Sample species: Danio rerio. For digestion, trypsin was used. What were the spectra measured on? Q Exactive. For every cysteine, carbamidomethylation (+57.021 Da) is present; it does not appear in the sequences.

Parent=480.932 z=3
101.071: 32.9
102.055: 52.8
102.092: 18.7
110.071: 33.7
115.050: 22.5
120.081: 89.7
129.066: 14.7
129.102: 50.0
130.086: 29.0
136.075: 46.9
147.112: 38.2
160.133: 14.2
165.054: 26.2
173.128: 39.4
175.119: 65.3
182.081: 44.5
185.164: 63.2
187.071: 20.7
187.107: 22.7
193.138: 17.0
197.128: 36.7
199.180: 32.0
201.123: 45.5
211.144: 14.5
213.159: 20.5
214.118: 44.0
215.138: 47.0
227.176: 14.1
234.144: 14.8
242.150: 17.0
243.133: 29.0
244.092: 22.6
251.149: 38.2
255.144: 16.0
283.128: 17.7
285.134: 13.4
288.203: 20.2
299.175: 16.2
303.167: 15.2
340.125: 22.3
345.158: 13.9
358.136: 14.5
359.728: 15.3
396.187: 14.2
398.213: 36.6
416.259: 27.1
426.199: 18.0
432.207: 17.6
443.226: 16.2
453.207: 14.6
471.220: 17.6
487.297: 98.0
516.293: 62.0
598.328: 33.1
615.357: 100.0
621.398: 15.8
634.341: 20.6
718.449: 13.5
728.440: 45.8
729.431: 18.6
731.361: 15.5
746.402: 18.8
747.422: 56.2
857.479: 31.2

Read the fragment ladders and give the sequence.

Converting the precursor at m/z 480.932 (3+) to neutral mass gives 1439.774 Da.

y ions in order from the C-terminus, measured from water plus a proton (19.018):
y1 175.119: +156.101 = R
y2 288.203: +113.084 = L/I
y3 416.259: +128.056 = Q
y4 487.297: +71.038 = A
y5 615.357: +128.060 = Q
y6 728.440: +113.083 = L/I
y7 857.479: +129.039 = E
Mass difference, last y ion to MH+: 583.30 = a gap, not read here

b ions in order from the N-terminus, measured from a proton (1.007):
b 115.050: +114.043 = tentatively N, or G + G
b 358.136: +243.086 = a gap that fits D + Q, or E + N, or G + W (order open)
b 471.220: +113.084 = L/I

Given the precursor mass, the b ion at 471.220 and the y ion at 857.479 break bonds that are 113.09 apart: L/I

Partial sequence: [114.043][243.086]LLELQAQLR. Mass does not tell L from I, so L stands for either.

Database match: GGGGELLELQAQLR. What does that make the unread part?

114.043 = GG (calculated 114.043)
243.086 = GGE (calculated 243.086)
Calculated mass 1439.773 Da; observed 1439.774 Da.

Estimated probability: 99%
Marked peaks: y1 at 175.119, y2 at 288.203, y3 at 416.259, y4 at 487.297, y5 at 615.357, y6 at 728.440, y7 at 857.479, b2 at 115.050, b5 at 358.136, b6 at 471.220, y5-NH3 at 598.328, b5-H2O at 340.125, b6-H2O at 453.207, a6 at 443.226, internal-GGE at 244.092, Imm-Q at 101.071, Imm-E at 102.055